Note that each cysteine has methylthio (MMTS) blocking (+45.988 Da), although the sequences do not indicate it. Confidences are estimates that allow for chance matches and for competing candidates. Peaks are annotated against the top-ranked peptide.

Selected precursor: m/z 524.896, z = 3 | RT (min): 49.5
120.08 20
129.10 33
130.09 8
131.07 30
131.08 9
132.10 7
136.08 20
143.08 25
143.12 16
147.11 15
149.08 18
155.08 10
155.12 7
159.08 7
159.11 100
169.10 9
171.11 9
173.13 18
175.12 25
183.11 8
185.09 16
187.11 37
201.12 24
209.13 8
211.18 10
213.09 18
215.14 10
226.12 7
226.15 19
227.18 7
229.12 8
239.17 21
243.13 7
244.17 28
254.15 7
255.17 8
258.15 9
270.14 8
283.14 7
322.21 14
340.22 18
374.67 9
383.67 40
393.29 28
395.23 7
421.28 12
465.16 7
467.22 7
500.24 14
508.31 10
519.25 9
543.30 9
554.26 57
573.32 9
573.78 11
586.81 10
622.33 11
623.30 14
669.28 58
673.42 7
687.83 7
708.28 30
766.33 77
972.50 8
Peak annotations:
* 175.12 = y1
* 467.22 = y3
* 554.26 = y4
* 669.28 = y5
* 766.33 = y6
* 383.67 = y6^2
* 708.28 = b6
* 374.67 = y6-H2O^2
* 226.12 = b2-H2O
* 465.16 = int(YDGE)
* 136.08 = Imm-Y
Peptide matches: {"DKYDGEVPDSYER": "99%"}
Mods: none
Calculated monoisotopic mass: 1571.6740 Da
Explained intensity: 30%
Backbone bonds with an ion: 6 of 12
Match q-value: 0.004
Precursor neutral mass: 1571.666 Da

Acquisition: The sample is from Marchantia polymorpha. The digesting enzyme was trypsin. Instrument used: Orbitrap Exploris 480. Fragmentation used: HCD.